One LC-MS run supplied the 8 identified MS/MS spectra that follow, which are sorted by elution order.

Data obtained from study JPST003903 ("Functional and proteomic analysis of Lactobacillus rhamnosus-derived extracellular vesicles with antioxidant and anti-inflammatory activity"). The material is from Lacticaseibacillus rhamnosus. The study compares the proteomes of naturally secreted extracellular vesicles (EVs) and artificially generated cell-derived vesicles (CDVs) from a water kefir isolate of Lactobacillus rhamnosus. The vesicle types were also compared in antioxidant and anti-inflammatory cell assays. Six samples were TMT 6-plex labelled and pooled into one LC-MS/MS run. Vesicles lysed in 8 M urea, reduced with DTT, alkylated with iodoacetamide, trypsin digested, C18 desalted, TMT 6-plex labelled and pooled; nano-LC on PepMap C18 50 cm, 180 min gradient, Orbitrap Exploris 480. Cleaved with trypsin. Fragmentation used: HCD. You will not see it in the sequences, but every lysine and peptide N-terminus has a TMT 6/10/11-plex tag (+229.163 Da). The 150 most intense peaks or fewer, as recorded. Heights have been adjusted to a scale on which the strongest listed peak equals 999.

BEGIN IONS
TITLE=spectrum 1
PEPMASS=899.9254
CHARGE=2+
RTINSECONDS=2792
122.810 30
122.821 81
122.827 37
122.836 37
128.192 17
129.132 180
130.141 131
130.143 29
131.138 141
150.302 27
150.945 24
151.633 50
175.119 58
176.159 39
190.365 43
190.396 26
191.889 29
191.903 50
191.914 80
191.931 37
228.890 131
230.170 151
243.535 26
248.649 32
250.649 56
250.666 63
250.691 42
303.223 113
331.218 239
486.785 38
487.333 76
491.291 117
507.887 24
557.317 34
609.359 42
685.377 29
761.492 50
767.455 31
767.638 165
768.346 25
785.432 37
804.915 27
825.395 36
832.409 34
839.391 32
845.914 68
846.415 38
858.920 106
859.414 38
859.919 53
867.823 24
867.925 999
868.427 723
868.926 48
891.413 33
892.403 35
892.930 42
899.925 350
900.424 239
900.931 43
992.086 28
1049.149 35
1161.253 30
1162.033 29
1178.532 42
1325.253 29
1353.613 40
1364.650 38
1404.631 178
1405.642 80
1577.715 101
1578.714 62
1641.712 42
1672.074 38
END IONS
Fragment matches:
m/z 175.119: y1 +R
m/z 768.346: y6
m/z 839.391: y7 +A
m/z 331.218: b1 +T
m/z 557.317: b3 +PE
m/z 685.377: b4 +Q
m/z 1404.631: y12-CH4SO
m/z 303.223: a1
m/z 867.925: p-CH4SO(2+)
m/z 891.413: p-NH3(2+)
m/z 899.925: p(2+)
m/z 230.170: whole tag
m/z 129.132: reporter
m/z 130.141: reporter
m/z 130.143: reporter
m/z 131.138: reporter
m/z 868.427: p-CH4SO(2+) M+1
m/z 868.926: p-CH4SO(2+) M+2
m/z 900.424: p(2+) M+1
m/z 900.931: p(2+) M+2
m/z 1405.642: y12-CH4SO M+1
Best match: TPEQQM[Oxidation]AANNYMR [90%]
Precursor error: +1.2 ppm; Intensity explained: 60%; Order not shown by the fragments: P2-E3, Q5-M6, A8-M12

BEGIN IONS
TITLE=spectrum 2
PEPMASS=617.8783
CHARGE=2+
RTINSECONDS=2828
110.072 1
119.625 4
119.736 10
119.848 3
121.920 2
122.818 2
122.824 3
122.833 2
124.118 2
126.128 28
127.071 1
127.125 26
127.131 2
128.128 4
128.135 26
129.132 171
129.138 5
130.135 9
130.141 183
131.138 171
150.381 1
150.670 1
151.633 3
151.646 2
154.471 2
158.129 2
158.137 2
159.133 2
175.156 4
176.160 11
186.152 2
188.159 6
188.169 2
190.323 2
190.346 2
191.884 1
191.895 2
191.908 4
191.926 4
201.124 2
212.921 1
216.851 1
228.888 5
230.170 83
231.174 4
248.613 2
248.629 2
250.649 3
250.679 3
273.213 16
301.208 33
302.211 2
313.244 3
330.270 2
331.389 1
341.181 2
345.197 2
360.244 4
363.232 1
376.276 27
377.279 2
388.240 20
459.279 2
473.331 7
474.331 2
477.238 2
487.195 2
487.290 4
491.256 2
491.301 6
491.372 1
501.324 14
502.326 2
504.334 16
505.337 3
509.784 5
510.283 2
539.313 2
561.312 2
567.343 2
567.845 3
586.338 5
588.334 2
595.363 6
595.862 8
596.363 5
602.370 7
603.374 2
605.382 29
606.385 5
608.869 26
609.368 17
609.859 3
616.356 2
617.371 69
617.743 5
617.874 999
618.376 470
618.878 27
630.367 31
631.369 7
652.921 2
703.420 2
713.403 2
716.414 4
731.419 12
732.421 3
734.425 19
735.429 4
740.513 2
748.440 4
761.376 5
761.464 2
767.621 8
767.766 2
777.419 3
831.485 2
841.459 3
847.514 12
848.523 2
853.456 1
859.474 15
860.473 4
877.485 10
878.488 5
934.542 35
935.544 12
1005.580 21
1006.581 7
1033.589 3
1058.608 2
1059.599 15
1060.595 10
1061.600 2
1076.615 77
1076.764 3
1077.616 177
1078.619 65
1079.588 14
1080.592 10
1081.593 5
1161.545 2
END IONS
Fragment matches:
m/z 376.276: y1 +K
m/z 504.334: y2 +Q
m/z 605.382: y3 +T
m/z 734.425: y4 +E
m/z 847.514: y5 +L
m/z 934.542: y6 +S
m/z 301.208: b1 +A
m/z 388.240: b2 +S
m/z 501.324: b3 +L
m/z 630.367: b4 +E
m/z 731.419: b5 +T
m/z 859.474: b6 +Q
m/z 716.414: y4-H2O
m/z 713.403: b5-H2O
m/z 841.459: b6-H2O
m/z 273.213: a1
m/z 360.244: a2
m/z 473.331: a3
m/z 602.370: a4
m/z 703.420: a5
m/z 608.869: p-H2O(2+)
m/z 617.874: p(2+)
m/z 230.170: whole tag
m/z 126.128: reporter
m/z 127.125: reporter
m/z 127.131: reporter
m/z 128.128: reporter
m/z 128.135: reporter
m/z 129.132: reporter
m/z 129.138: reporter
m/z 130.135: reporter
m/z 130.141: reporter
m/z 131.138: reporter
m/z 231.174: whole tag M+1
m/z 302.211: b1 M+1
m/z 377.279: y1 M+1
m/z 474.331: a3 M+1
m/z 502.326: b3 M+1
m/z 505.337: y2 M+1
m/z 603.374: a4 M+1
m/z 606.385: y3 M+1
m/z 609.368: p-H2O(2+) M+1
m/z 618.376: p(2+) M+1
m/z 618.878: p(2+) M+2
m/z 631.369: b4 M+1
m/z 732.421: b5 M+1
m/z 735.429: y4 M+1
m/z 848.523: y5 M+1
m/z 860.473: b6 M+1
m/z 935.544: y6 M+1
Best match: ASLETQK [99%]
Precursor error: +7.0 ppm; Intensity explained: 79%; Order not shown by the fragments: none

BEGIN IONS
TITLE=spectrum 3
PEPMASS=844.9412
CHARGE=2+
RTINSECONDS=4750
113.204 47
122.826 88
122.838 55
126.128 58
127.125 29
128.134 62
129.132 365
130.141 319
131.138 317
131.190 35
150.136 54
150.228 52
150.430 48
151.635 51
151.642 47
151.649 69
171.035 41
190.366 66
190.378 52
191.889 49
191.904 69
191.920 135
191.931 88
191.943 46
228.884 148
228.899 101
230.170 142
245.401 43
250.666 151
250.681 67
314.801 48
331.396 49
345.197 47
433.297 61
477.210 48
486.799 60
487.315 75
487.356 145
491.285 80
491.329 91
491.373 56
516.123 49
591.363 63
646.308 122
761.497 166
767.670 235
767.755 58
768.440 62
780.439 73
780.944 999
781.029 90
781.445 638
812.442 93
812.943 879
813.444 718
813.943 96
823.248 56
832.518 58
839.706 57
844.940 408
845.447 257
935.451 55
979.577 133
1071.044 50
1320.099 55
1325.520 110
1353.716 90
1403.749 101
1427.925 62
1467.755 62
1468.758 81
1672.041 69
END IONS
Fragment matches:
m/z 433.297: y2 +GK
m/z 591.363: y4 +SA
m/z 832.518: y7 +AAV
m/z 979.577: y8 +F
m/z 487.315: y3-NH3
m/z 646.308: b4-CH4SO
m/z 935.451: b7-CH4SO
m/z 812.943: p-CH4SO(2+)
m/z 844.940: p(2+)
m/z 230.170: whole tag
m/z 126.128: reporter
m/z 127.125: reporter
m/z 128.134: reporter
m/z 129.132: reporter
m/z 130.141: reporter
m/z 131.138: reporter
m/z 813.444: p-CH4SO(2+) M+1
m/z 813.943: p-CH4SO(2+) M+2
m/z 845.447: p(2+) M+1
Best match: M[Oxidation]M[Oxidation]ADFAAVSAGK [90%]
Precursor error: -0.0 ppm; Intensity explained: 43%; Order not shown by the fragments: M1-D4, A6-V8, S9-A10, G11-K12

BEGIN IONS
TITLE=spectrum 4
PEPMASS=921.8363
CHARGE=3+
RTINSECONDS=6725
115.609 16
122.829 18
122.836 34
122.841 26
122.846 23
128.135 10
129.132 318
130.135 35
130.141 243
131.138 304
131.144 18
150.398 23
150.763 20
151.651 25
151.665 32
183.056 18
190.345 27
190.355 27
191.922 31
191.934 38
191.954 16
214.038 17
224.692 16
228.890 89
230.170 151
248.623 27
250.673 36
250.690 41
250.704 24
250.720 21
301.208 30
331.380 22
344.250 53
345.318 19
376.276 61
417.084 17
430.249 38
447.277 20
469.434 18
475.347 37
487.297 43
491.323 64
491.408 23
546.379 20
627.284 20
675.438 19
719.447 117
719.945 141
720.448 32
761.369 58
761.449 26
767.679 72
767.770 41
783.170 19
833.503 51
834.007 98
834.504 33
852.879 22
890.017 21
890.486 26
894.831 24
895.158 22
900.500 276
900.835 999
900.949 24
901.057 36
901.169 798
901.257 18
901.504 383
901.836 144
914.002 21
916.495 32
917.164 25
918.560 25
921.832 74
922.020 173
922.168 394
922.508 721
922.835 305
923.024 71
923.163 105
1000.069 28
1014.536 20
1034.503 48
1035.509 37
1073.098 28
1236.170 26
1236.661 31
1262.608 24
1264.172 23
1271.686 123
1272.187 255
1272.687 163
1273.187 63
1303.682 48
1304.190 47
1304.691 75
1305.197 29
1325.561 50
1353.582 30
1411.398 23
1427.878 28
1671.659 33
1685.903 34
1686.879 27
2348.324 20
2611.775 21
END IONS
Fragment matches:
m/z 376.276: y1 +K
m/z 475.347: y2 +V
m/z 546.379: y3 +A
m/z 719.447: y9(2+)
m/z 833.503: y11(2+) +LD
m/z 1000.069: y14(2+) +FAD
m/z 301.208: b1 +A
m/z 430.249: b2 +E
m/z 1034.503: b8-CH4SO
m/z 1262.608: b10-CH4SO
m/z 900.500: p-CH4SO(3+)
m/z 921.832: p(3+)
m/z 230.170: whole tag
m/z 128.135: reporter
m/z 129.132: reporter
m/z 130.135: reporter
m/z 130.141: reporter
m/z 131.138: reporter
m/z 131.144: reporter
m/z 719.945: y9(2+) M+1
m/z 720.448: y9(2+) M+2
m/z 834.007: y11(2+) M+1
m/z 834.504: y11(2+) M+2
m/z 1035.509: b8-CH4SO M+1
Best match: AETM[Oxidation]SFADLDKYGSVQAVK [90%]
Precursor error: +3.7 ppm; Intensity explained: 25%; Species: Lacticaseibacillus rhamnosus; Order not shown by the fragments: T3-S5, F6-D8, L9-D10, K11-Q16

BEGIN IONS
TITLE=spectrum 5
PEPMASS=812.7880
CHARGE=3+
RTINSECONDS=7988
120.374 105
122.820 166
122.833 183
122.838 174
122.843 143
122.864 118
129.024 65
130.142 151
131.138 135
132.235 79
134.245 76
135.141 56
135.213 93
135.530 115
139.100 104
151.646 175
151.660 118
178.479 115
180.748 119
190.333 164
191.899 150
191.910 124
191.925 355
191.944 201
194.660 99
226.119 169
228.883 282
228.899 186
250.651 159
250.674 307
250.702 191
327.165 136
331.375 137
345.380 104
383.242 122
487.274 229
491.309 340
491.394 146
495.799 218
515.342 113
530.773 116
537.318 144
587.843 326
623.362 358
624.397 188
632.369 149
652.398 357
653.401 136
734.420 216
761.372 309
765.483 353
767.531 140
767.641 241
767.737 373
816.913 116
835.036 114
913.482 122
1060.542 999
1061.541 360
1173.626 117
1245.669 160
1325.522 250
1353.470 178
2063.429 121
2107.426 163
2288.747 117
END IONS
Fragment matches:
m/z 734.420: y6
m/z 1060.542: y10
m/z 530.773: y10(2+)
m/z 1173.626: y11 +L
m/z 515.342: b3 +VVS
m/z 652.398: b4 +H
m/z 765.483: b5 +L
m/z 383.242: b5(2+)
m/z 495.799: b7(2+) +PQ
m/z 632.369: b10(2+) +TTA
m/z 537.318: b8-H2O(2+)
m/z 587.843: b9-H2O(2+)
m/z 623.362: b10-H2O(2+)
m/z 327.165: int. PQT
m/z 130.142: reporter
m/z 131.138: reporter
m/z 653.401: b4 M+1
m/z 1061.541: y10 M+1
Best match: VVSHLPQTTALPGGDIGELRF [90%]
Precursor error: +1.9 ppm; Intensity explained: 36%; Order not shown by the fragments: V1-S3, P6-Q7, T8-A10, P12-D15, I16-F21

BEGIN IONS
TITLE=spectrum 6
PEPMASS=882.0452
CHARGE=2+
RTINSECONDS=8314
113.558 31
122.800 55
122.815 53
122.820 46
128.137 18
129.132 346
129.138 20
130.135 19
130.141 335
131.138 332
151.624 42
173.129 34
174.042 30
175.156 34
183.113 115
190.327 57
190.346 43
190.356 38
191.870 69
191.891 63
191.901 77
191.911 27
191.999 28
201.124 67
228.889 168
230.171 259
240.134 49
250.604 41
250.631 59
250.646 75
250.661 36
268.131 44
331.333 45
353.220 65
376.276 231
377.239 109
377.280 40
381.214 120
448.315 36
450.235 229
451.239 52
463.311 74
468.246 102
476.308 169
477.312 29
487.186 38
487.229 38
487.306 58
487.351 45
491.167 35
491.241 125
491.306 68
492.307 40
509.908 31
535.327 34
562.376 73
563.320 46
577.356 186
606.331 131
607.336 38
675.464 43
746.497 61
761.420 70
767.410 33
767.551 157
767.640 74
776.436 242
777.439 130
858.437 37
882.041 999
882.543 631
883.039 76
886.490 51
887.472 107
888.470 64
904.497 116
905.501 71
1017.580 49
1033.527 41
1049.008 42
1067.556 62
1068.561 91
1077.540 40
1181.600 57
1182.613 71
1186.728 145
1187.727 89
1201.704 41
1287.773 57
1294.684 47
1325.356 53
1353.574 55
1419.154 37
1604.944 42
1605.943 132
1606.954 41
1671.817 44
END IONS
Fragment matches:
m/z 376.276: y1 +K
m/z 463.311: y2 +S
m/z 562.376: y3 +V
m/z 675.464: y4 +I
m/z 746.497: y5 +A
m/z 1186.728: y9
m/z 1287.773: y10 +T
m/z 377.239: b1 +F
m/z 476.308: b2 +V
m/z 577.356: b3 +T
m/z 904.497: b6 +PET
m/z 1017.580: b7 +L
m/z 1201.704: b9 +AI
m/z 886.490: b6-H2O
m/z 448.315: a2
m/z 882.041: p(2+)
m/z 230.171: whole tag
m/z 128.137: reporter
m/z 129.132: reporter
m/z 129.138: reporter
m/z 130.135: reporter
m/z 130.141: reporter
m/z 131.138: reporter
m/z 377.280: y1 M+1
m/z 477.312: b2 M+1
m/z 882.543: p(2+) M+1
m/z 883.039: p(2+) M+2
m/z 905.501: b6 M+1
m/z 1187.727: y9 M+1
Best match: FVTPETLAIVSK [99%]
Precursor error: +6.4 ppm; Intensity explained: 51%; Species: Lacticaseibacillus rhamnosus; Order not shown by the fragments: P4-T6

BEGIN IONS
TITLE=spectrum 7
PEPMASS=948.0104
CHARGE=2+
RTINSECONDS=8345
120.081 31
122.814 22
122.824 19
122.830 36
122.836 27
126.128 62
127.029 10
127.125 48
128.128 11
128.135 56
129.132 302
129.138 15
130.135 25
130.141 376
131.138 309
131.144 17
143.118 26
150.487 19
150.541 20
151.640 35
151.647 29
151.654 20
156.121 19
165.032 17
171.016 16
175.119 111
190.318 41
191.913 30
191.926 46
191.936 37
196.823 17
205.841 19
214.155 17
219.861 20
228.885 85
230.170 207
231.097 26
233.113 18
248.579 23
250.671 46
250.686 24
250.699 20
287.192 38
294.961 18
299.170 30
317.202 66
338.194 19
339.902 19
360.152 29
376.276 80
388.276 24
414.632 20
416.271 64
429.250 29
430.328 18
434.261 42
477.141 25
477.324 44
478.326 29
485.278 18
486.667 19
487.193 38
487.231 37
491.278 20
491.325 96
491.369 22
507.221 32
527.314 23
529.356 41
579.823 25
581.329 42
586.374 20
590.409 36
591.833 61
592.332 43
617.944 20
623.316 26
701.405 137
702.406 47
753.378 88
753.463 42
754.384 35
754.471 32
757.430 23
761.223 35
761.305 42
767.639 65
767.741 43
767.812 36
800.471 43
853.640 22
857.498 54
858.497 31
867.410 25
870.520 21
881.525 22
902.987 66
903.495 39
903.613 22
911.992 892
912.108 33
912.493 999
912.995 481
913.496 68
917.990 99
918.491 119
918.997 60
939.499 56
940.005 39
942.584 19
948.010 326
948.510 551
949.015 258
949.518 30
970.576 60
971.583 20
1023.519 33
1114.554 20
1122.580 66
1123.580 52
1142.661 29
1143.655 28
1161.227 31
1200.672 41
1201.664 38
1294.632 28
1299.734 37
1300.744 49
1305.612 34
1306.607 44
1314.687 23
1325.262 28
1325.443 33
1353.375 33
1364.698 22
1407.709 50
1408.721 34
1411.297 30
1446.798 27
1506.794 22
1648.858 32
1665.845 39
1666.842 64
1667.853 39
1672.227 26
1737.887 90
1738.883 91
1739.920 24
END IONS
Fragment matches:
m/z 376.276: y1 +K
m/z 477.324: y2 +T
m/z 590.409: y3 +L
m/z 881.525: y5 +QY
m/z 1314.687: y9
m/z 287.192: b1 +G
m/z 434.261: b2 +F
m/z 581.329: b3 +F
m/z 753.378: b5 +GD
m/z 1305.612: b9
m/z 939.499: p-NH3(2+)
m/z 948.010: p(2+)
m/z 120.081: imm F
m/z 230.170: whole tag
m/z 126.128: reporter
m/z 127.125: reporter
m/z 128.128: reporter
m/z 128.135: reporter
m/z 129.132: reporter
m/z 129.138: reporter
m/z 130.135: reporter
m/z 130.141: reporter
m/z 131.138: reporter
m/z 131.144: reporter
m/z 478.326: y2 M+1
m/z 754.384: b5 M+1
m/z 940.005: p-NH3(2+) M+1
m/z 948.510: p(2+) M+1
m/z 949.015: p(2+) M+2
m/z 949.518: p(2+) M+3
m/z 1306.607: b9 M+1
Best match: GFFGDNFQYLTK [90%]
Precursor error: +1.7 ppm; Intensity explained: 33%; Order not shown by the fragments: G4-D5, N6-F7, Q8-Y9

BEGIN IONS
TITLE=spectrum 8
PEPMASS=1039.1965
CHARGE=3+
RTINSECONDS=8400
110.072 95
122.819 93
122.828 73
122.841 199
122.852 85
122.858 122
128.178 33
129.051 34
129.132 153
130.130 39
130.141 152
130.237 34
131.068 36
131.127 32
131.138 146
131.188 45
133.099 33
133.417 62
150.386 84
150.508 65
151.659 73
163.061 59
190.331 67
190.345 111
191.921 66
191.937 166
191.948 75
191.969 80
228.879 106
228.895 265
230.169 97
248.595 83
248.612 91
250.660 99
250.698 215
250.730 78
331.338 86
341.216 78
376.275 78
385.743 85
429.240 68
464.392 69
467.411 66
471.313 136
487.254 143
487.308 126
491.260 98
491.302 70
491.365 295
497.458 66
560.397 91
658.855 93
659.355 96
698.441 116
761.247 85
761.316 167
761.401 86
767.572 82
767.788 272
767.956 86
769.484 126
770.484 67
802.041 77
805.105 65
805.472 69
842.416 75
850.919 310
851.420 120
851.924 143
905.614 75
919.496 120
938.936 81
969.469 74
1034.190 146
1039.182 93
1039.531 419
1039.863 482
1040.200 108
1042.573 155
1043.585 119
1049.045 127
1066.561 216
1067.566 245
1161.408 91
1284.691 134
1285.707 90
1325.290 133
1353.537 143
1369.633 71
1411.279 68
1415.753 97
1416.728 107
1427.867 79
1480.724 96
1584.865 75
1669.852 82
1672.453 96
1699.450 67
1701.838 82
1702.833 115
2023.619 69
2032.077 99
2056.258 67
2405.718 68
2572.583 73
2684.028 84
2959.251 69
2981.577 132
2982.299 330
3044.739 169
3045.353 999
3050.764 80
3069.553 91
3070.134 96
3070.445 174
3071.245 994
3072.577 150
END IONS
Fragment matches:
m/z 376.275: y1 +K
m/z 560.397: y3 +AL
m/z 919.496: y6 +DDE
m/z 1066.561: y7 +F
m/z 658.855: y9(2+) +HL
m/z 850.919: y13(2+)
m/z 471.313: b3 +VAA
m/z 698.441: b5 +LN
m/z 769.484: b6 +A
m/z 1042.573: b9 +GTD
m/z 1284.691: b11 +LE
m/z 1415.753: b12 +M
m/z 110.072: imm H
m/z 230.169: whole tag
m/z 129.132: reporter
m/z 130.130: reporter
m/z 130.141: reporter
m/z 131.138: reporter
m/z 659.355: y9(2+) M+1
m/z 770.484: b6 M+1
m/z 851.420: y13(2+) M+1
m/z 851.924: y13(2+) M+2
m/z 1043.585: b9 M+1
m/z 1067.566: y7 M+1
Best match: VAALNAGTDLEMPGDDHLFDDEALK [90%]
Precursor error: +2.9 ppm; Intensity explained: 21%; Order not shown by the fragments: V1-A3, L4-N5, G7-D9, L10-E11, P13-D16, H17-L18, D20-E22, A23-L24